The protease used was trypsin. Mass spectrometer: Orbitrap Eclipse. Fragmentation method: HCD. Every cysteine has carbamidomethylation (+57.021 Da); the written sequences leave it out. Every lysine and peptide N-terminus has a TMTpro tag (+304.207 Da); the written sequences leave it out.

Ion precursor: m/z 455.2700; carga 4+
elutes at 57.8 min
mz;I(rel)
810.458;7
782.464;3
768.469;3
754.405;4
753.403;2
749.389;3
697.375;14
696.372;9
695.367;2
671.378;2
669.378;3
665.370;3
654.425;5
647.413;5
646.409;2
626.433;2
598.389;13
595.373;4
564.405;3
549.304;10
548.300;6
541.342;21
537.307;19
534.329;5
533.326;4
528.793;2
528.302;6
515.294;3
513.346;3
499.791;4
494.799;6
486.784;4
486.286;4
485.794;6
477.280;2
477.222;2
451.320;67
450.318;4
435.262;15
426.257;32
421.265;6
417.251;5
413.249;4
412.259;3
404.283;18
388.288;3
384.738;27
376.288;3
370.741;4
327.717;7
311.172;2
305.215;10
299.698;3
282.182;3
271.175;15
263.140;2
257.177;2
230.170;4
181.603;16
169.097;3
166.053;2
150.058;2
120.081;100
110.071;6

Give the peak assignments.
[(451.320, "y1"), (598.389, "y2"), (299.698, "y2 2+"), (404.283, "b1"), (541.342, "b2"), (271.175, "b2 2+"), (654.425, "b3"), (327.717, "b3 2+"), (768.469, "b4"), (384.738, "b4 2+"), (435.262, "b5 2+"), (537.307, "b7 2+"), (426.257, "b5-H2O 2+"), (499.791, "b6-H2O 2+"), (528.302, "b7-H2O 2+"), (528.793, "b7-NH3 2+"), (376.288, "a1"), (513.346, "a2"), (626.433, "a3"), (110.071, "H immonium"), (120.081, "F immonium"), (305.215, "intact tag")]

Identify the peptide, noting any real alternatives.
{"VHLNTFGFFK": 0.99}

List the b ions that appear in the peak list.
b1, b2, b3, b4, b5 and b7.

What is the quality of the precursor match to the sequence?
Calc. m/z 455.2694, error +1.3 ppm.